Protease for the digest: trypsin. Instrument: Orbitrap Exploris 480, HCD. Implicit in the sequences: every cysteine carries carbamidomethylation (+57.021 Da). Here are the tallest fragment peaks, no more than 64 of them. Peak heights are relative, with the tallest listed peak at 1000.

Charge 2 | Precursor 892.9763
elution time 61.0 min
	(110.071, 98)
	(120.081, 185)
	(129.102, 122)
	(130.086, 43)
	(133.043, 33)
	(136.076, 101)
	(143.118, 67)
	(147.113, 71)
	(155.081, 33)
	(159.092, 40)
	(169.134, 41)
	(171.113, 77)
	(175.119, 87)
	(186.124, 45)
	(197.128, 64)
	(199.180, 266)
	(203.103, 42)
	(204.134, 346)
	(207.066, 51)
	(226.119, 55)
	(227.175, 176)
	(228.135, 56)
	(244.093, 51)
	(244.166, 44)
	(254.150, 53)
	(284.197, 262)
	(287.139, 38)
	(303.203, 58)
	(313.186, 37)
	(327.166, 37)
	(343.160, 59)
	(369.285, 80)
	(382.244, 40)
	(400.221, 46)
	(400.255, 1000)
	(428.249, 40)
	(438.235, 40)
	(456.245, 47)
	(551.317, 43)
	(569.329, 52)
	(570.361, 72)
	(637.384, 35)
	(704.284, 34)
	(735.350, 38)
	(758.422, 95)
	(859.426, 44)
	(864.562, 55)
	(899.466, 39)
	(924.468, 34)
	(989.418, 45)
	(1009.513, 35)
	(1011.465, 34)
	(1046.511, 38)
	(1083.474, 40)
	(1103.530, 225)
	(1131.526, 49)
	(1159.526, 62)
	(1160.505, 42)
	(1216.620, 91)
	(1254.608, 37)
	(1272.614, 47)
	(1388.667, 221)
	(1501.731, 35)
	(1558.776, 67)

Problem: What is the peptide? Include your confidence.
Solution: ILGLGDLGCQGMGIPVGK (prob. 0.99)

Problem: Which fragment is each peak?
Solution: {"y4": 400.255, "y2": 204.134, "a2": 199.180, "b3": 284.197, "y11": 1103.530, "y14": 1388.667, "b2": 227.175, "y1-H2O": 129.102, "y8": 758.422, "y12": 1216.620, "internal LG": 171.113, "y6": 570.361, "y1": 147.113, "internal LG-CO": 143.118, "y16": 1558.776, "internal PV": 197.128, "internal GLGD": 343.160, "y3": 303.203, "internal GLG": 228.135, "internal PVG": 254.150, "b6": 569.329, "b13": 1272.614, "y2-H2O": 186.124, "b6-H2O": 551.317, "y1-NH3": 130.086, "internal PV-CO": 169.134, "y4-H2O": 382.244, "b9": 899.466, "y10": 1046.511, "b13-H2O": 1254.608, "b10-H2O": 1009.513, "C(cam) immonium": 133.043}

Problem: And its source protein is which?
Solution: Malic enzyme (LOC107953852, A0A1U8P349, Gossypium hirsutum), residues 215 to 232 (other genes whose proteins hold it: 26).

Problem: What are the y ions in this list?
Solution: y1, y2, y3, y4, y6, y8, y10, y11, y12, y14 and y16.

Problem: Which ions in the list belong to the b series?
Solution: b2, b3, b6, b9 and b13.